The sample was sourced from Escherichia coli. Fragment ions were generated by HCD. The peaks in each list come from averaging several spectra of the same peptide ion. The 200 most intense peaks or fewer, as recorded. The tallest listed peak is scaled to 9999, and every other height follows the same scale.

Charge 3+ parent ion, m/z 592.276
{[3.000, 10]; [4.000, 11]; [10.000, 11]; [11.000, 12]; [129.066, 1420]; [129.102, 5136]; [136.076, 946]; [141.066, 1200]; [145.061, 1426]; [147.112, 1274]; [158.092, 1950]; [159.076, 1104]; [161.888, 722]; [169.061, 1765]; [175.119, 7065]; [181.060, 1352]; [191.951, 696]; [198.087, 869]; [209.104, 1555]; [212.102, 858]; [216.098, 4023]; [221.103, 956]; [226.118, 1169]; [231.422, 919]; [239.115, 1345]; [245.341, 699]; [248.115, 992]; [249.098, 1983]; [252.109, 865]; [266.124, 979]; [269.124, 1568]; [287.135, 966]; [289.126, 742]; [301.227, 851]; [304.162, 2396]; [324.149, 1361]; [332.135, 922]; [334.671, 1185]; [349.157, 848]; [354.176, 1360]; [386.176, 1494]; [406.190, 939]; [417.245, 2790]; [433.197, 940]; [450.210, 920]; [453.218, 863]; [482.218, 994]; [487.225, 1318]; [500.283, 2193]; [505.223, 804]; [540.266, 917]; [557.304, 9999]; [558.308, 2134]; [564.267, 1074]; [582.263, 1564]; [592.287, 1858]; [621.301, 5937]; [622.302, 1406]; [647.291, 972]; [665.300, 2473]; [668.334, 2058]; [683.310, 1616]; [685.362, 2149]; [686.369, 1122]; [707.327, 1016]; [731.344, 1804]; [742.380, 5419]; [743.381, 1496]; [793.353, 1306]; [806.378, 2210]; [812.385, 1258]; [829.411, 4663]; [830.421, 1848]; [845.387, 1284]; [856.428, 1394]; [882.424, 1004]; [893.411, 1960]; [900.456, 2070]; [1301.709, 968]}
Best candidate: SQQHTTQASGQGM(+15.99)LER
ID confidence: very strong
Modifications: oxidation on M13 | Chemical formula: C69H115N25O28S | Bond coverage: 10 of 15
What each peak is:
y1-NH3: 158.092
y1: 175.119
b2-H2O: 198.087
b2: 216.098
y2-NH3: 287.135
y2: 304.162
b7^2: 406.190
y3: 417.245
b8-NH3^2: 433.197
y4-CH4SO: 500.283
b10-NH3^2: 505.223
y5-CH4SO: 557.304
y5-CH4SO M+1: 558.308
b5: 582.263
y5: 621.301
y5 M+1: 622.302
b6-H2O: 665.300
b6: 683.310
y6-CH4SO: 685.362
y6-CH4SO M+1: 686.369
y13-H2O^2: 707.327
y6-H2O: 731.344
y7-CH4SO: 742.380
y7-CH4SO M+1: 743.381
b7-H2O: 793.353
y7: 806.378
y8-CH4SO: 829.411
y8-CH4SO M+1: 830.421
y8: 893.411
y9-CH4SO: 900.456